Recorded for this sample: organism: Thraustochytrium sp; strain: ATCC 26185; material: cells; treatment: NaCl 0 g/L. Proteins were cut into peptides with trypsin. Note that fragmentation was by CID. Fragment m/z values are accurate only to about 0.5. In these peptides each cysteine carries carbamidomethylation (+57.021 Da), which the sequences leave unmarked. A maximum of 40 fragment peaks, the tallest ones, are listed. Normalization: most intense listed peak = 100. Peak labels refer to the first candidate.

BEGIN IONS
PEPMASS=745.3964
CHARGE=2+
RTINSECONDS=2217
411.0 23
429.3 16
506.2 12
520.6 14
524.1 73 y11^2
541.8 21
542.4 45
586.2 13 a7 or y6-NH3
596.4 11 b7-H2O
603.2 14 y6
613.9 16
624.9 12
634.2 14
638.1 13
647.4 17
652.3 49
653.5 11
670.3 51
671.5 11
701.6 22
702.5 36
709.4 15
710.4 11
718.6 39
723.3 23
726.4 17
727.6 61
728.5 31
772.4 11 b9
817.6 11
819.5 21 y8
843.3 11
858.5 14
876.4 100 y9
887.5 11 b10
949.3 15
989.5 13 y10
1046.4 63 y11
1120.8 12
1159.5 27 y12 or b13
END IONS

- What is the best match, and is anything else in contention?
  AMGALGLGTDSANLAK, probability 90%

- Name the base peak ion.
  The peak at m/z 876.4 is the ion y9, which here means the last 9 residues (GTDSANLAK), charge 1+.

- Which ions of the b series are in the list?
  b9 and b10.

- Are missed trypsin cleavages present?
  It has none.

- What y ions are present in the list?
  y6, y8, y9, y10 and y11.